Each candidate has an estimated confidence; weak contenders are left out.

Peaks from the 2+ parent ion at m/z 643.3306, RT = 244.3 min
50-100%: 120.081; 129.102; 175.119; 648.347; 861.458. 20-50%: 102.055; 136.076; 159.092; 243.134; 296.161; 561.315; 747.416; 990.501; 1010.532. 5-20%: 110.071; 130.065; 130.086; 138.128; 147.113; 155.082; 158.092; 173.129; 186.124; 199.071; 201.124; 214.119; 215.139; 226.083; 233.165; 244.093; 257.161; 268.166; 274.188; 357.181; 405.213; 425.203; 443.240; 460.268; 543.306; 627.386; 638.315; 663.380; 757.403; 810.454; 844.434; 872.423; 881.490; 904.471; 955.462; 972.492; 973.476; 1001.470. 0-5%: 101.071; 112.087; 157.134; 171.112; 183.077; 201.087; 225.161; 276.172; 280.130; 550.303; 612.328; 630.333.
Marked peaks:
mz,ion
101.07,imm Q
102.06,imm E
112.09,imm R-17
155.08,a2
158.09,y1-17
159.09,imm W
175.12,y1
183.08,b2
186.12,internal NV-28
214.12,internal NV
215.14,internal LE-28
226.08,internal EN-18
243.13,internal LE
244.09,internal EN
257.16,y2-17
268.17,a3
274.19,y2
296.16,b3
425.20,b4
443.24,y3-17
460.27,y3
543.31,y4-18
561.32,y4
630.33,y5-18
638.32,b6
648.35,y5
747.42,y6
844.43,y7-17
861.46,y7
972.49,y8-18
973.48,y8-17
990.50,y8
Best hit: (-17.03)-QALENVSTWVR (prob. 0.99)
Mods: cyclisation to pyroglutamate on the N-terminus; Formula: C57H88N16O18; Theoretical neutral mass: 1284.6463 Da; Precursor mass error: +0.3 ppm; Cleavages seen: 9 of 10; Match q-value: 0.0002; Stretches of unproven order: Q1-A2

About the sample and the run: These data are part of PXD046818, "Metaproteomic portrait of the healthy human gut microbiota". Fecal samples from existing datasets; LC-MS/MS data-dependent label-free acquisition on Orbitrap instruments, no subcellular or offline peptide fractionation; preparation per original studies. Sample details: organism: human gut metagenome; material: feces; clinical group: healthy. Digested with trypsin. Instrument and fragmentation method: orbitrap, HCD.